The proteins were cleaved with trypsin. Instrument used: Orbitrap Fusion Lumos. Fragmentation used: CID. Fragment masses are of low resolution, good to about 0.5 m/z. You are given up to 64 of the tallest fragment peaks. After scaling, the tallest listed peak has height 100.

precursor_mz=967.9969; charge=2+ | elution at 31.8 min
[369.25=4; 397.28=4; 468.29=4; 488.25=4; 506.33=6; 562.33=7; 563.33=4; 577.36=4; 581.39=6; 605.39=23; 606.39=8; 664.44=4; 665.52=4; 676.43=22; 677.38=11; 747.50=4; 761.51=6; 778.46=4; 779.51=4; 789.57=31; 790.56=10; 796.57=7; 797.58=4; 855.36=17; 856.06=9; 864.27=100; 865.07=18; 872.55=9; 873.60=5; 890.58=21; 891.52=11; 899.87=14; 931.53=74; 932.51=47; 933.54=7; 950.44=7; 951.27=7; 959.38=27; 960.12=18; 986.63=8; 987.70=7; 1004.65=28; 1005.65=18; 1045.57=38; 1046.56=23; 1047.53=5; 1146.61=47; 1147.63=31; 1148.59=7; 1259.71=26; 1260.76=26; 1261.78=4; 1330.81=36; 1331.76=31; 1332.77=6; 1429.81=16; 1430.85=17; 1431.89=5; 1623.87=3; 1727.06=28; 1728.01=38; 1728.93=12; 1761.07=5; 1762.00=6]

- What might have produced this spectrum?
  1. HAPSLVALTNPSANSYHR (99%)

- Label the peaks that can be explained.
  b(5)-H2O+ at 488.25 | b(5)+ at 506.33 | y(4)+ at 562.33 | a(6)+ at 577.36 | b(6)+ at 605.39 | b(6)+ M+1 at 606.39 | y(5)+ or b(7)+ at 676.43 | y(6)+ at 747.50 | a(8)+ at 761.51 | b(8)+ at 789.57 | b(8)+ M+1 at 790.56 | y(16)++ at 864.27 | b(9)-H2O+ at 872.55 | b(9)+ at 890.58 | b(9)+ M+1 at 891.52 | y(17)++ at 899.87 | y(8)+ at 931.53 | y(8)+ M+1 at 932.51 | p-H2O++ at 959.38 | b(10)-H2O+ at 986.63 | b(10)+ at 1004.65 | b(10)+ M+1 at 1005.65 | y(9)+ at 1045.57 | y(9)+ M+1 at 1046.56 | y(10)+ at 1146.61 | y(10)+ M+1 at 1147.63 | y(11)+ or b(13)+ at 1259.71 | y(12)+ at 1330.81 | y(12)+ M+1 at 1331.76 | y(13)+ at 1429.81 | y(13)+ M+1 at 1430.85 | b(16)+ at 1623.87 | y(16)+ at 1727.06 | b(17)+ at 1761.07 | b(17)+ M+1 at 1762.00

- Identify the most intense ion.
  The peak at m/z 864.27 comes from y(16)++, that is, the last 16 residues (PSLVALTNPSANSYHR), charge 2+.